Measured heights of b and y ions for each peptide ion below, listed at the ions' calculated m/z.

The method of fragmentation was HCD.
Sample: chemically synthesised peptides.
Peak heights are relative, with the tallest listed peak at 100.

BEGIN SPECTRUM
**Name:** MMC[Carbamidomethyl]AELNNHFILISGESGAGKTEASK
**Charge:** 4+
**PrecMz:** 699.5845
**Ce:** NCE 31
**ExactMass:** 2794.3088
M/Z | Relative intensity | Annotation
:--- | :--- | :---
147.113 | 27 | y1
234.145 | 17 | y2
263.088 | 51 | b2
305.182 | 17 | y3
360.698 | 9 | y7++
396.217 | 6 | y8++
423.119 | 33 | b3
424.727 | 12 | y9++
468.243 | 46 | y10++
535.272 | 23 | y5
561.275 | 22 | y12++
604.791 | 49 | y13++
611.323 | 7 | y18+++
649.337 | 7 | y19+++
661.333 | 36 | y14++
687.352 | 14 | y20+++
717.875 | 27 | y15++
720.389 | 62 | y7
725.046 | 30 | y21+++
768.061 | 31 | y22+++
774.417 | 22 | y16++
791.426 | 16 | y8
791.740 | 61 | y23+++
845.083 | 100 | y24+++
847.952 | 22 | y17++
848.447 | 55 | y9
935.479 | 54 | y10
973.503 | 10 | y19++
1030.524 | 19 | y20++
1064.522 | 11 | y11
1087.066 | 12 | y21++
1121.543 | 30 | y12
1151.587 | 11 | y22++
1208.575 | 53 | y13
1321.659 | 13 | y14
1434.743 | 9 | y15
END SPECTRUM

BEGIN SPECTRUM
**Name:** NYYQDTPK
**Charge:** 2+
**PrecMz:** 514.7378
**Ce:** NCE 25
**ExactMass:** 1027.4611
M/Z | Relative intensity | Annotation
:--- | :--- | :---
147.113 | 1 | y1
244.166 | 11 | y2
278.114 | 26 | b2
294.653 | 1 | y5++
345.213 | 6 | y3
376.185 | 3 | y6++
441.177 | 9 | b3
457.716 | 11 | y7++
460.240 | 8 | y4
569.235 | 1 | b4
588.299 | 27 | y5
684.262 | 1 | b5
751.362 | 100 | y6
785.310 | 1 | b6
914.425 | 6 | y7
END SPECTRUM

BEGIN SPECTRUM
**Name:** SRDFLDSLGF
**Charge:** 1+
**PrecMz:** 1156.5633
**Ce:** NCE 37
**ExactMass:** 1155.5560
M/Z | Relative intensity | Annotation
:--- | :--- | :---
166.086 | 4 | y1
244.140 | 16 | b2
359.167 | 26 | b3
506.236 | 9 | b4
619.320 | 5 | b5
734.347 | 100 | b6
821.379 | 8 | b7
END SPECTRUM

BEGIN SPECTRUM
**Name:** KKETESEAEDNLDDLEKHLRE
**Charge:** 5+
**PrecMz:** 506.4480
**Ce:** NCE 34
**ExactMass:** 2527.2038
M/Z | Relative intensity | Annotation
:--- | :--- | :---
129.102 | 44 | b2++
148.060 | 17 | y1
228.138 | 2 | y5+++
257.197 | 3 | b2
277.656 | 6 | y4++
304.162 | 12 | y2
308.847 | 1 | y7+++
341.703 | 8 | y5++
347.189 | 1 | y8+++
352.185 | 3 | b6++
385.532 | 2 | y9+++
386.240 | 3 | b3
406.225 | 9 | y6++
416.706 | 10 | b7++
417.246 | 21 | y3
452.225 | 22 | b8++
462.767 | 28 | y7++
487.287 | 2 | b4
516.746 | 15 | b9++
520.280 | 53 | y8++
554.305 | 48 | y4
574.259 | 35 | b10++
577.794 | 100 | y9++
616.330 | 7 | b5
631.281 | 17 | b11++
634.336 | 22 | y10++
682.399 | 26 | y5
691.357 | 8 | y11++
703.362 | 6 | b6
748.871 | 4 | y12++
811.442 | 17 | y6
832.405 | 8 | b7
903.442 | 7 | b8
924.526 | 3 | y7
1032.484 | 3 | b9
1039.553 | 2 | y8
1147.511 | 3 | b10
1154.580 | 2 | y9
END SPECTRUM

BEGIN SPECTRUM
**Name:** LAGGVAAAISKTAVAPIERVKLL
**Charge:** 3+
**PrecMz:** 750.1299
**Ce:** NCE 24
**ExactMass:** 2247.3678
M/Z | Relative intensity | Annotation
:--- | :--- | :---
132.102 | 3 | y1
185.128 | 27 | b2
242.150 | 5 | b3
245.186 | 11 | y2
299.171 | 13 | b4
373.281 | 2 | y3
398.240 | 28 | b5
469.277 | 14 | b6
470.285 | 2 | b11++
484.319 | 44 | y8++
519.837 | 20 | y9++
520.809 | 6 | b12++
540.314 | 14 | b7
556.327 | 12 | b13++
569.371 | 5 | y10++
604.890 | 2 | y11++
605.861 | 14 | b14++
611.351 | 10 | b8
628.450 | 2 | y5
641.380 | 17 | b15++
655.414 | 4 | y12++
719.461 | 6 | y13++
724.435 | 11 | b9
757.493 | 2 | y6
762.977 | 18 | y14++
811.467 | 3 | b10
819.519 | 20 | y15++
855.038 | 33 | y16++
870.577 | 2 | y7
890.556 | 42 | y17++
926.075 | 100 | y18++
938.554 | 3 | b20++
967.630 | 58 | y8
975.609 | 9 | y19++
1002.602 | 17 | b21++
1004.120 | 10 | y20++
1032.631 | 71 | y21++
1038.667 | 18 | y9
1068.149 | 18 | y22++
1111.647 | 6 | b13
1137.735 | 8 | y10
1208.772 | 2 | y11
1210.715 | 7 | b14
1281.753 | 10 | b15
1309.820 | 4 | y12
END SPECTRUM

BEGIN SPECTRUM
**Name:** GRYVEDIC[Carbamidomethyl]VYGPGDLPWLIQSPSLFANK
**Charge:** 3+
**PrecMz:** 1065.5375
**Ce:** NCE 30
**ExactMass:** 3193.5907
M/Z | Relative intensity | Annotation
:--- | :--- | :---
147.113 | 9 | y1
214.130 | 3 | b2
261.156 | 31 | y2
332.193 | 40 | y3
377.193 | 4 | b3
388.719 | 3 | y7++
476.262 | 12 | b4
479.261 | 48 | y4
497.227 | 6 | b8++
592.345 | 12 | y5
605.304 | 13 | b5
679.377 | 7 | y6
705.330 | 2 | b12++
720.331 | 69 | b6
750.914 | 20 | y13++
776.430 | 100 | y7
791.354 | 6 | b14++
807.456 | 2 | y14++
833.415 | 33 | b7
847.896 | 2 | b15++
863.462 | 93 | y8
896.422 | 3 | b16++
942.007 | 3 | y17++
970.517 | 5 | y18++
989.462 | 3 | b17++
991.521 | 55 | y9
993.446 | 29 | b8
1046.004 | 4 | b18++
1092.514 | 57 | b9
1104.605 | 72 | y10
1217.689 | 34 | y11
1255.578 | 62 | b10
1295.654 | 2 | y23++
1312.599 | 46 | b11
1403.768 | 11 | y12
1467.728 | 2 | b26++
1500.821 | 59 | y13
1581.700 | 59 | b14
1694.784 | 31 | b15
1883.006 | 2 | y17
1940.028 | 2 | y18
END SPECTRUM

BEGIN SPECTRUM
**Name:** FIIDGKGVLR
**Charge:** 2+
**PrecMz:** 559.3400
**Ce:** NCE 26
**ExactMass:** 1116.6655
M/Z | Relative intensity | Annotation
:--- | :--- | :---
175.119 | 7 | y1
261.160 | 59 | b2
288.203 | 3 | y2
315.208 | 6 | y6++
372.722 | 7 | y7++
374.244 | 6 | b3
387.271 | 1 | y3
429.264 | 100 | y8++
444.293 | 18 | y4
485.806 | 24 | y9++
489.271 | 9 | b4
546.292 | 1 | b5
572.388 | 6 | y5
629.409 | 30 | y6
674.387 | 3 | b6
731.409 | 1 | b7
744.436 | 50 | y7
830.477 | 1 | b8
857.520 | 83 | y8
943.561 | 3 | b9
970.604 | 2 | y9
END SPECTRUM

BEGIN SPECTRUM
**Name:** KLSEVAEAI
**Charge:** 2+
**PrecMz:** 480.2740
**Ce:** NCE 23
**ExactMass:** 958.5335
M/Z | Relative intensity | Annotation
:--- | :--- | :---
132.102 | 61 | y1
203.139 | 55 | y2
242.186 | 8 | b2
314.687 | 3 | b6++
329.218 | 2 | b3
332.182 | 3 | y3
379.208 | 12 | b7++
403.219 | 4 | y4
414.727 | 10 | b8++
458.261 | 3 | b4
557.329 | 15 | b5
628.366 | 27 | b6
757.409 | 80 | b7
828.446 | 100 | b8
END SPECTRUM

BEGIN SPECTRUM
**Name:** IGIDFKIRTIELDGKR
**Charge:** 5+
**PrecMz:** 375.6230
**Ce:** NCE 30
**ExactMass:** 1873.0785
M/Z | Relative intensity | Annotation
:--- | :--- | :---
152.111 | 3 | y2++
171.113 | 30 | b2
175.119 | 34 | y1
180.621 | 80 | y3++
238.135 | 30 | y4++
284.197 | 3 | b3
294.677 | 21 | y5++
303.214 | 6 | y2
359.198 | 2 | y6++
360.235 | 49 | y3
363.212 | 2 | y9+++
399.224 | 9 | b4
400.907 | 17 | y10+++
415.740 | 4 | y7++
443.605 | 29 | y11+++
466.264 | 3 | y8++
472.290 | 1 | b8++
475.262 | 82 | y4
492.628 | 55 | y12+++
522.814 | 4 | b9++
530.970 | 100 | y13+++
544.315 | 12 | y9++
568.665 | 1 | y14+++
579.356 | 1 | b10++
588.346 | 21 | y5
600.857 | 46 | y10++
643.877 | 2 | b11++
664.904 | 40 | y11++
674.387 | 1 | b6
717.389 | 9 | y6
738.438 | 2 | y12++
830.473 | 1 | y7
931.521 | 1 | y8
1044.620 | 1 | b9
END SPECTRUM